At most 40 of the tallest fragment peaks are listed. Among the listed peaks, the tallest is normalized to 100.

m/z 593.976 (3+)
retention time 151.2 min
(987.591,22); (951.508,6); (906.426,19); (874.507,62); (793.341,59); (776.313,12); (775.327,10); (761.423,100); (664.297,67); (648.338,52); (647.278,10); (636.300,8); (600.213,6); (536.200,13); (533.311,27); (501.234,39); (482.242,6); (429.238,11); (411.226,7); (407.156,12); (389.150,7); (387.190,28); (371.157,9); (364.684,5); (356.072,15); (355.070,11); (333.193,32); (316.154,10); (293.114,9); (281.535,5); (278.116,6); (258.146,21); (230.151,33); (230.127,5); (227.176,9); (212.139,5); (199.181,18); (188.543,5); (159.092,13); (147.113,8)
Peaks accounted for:
147.113 → y1
159.092 → immonium W
199.181 → int(IL-CO)
227.176 → int(IL)
230.151 → a2
258.146 → b2
278.116 → int(NY)
293.114 → int(YE)
316.154 → int(LDS)
333.193 → y2
387.190 → b3
389.150 → int(ENY-H2O)
407.156 → int(ENY)
429.238 → int(LLDS)
501.234 → b4
533.311 → y4
536.200 → int(ENYE)
636.300 → a5
648.338 → y5
664.297 → b5
761.423 → y6
775.327 → b6-H2O
776.313 → b6-NH3
793.341 → b6
874.507 → y7
906.426 → b7
987.591 → y8
Proposed sequence: (+57.02)-SIENYEILLDSLWK
Confidence: 0.75
Could also be: anything else (0.25)

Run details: organism=Arabidopsis thaliana. Proteolysis: trypsin.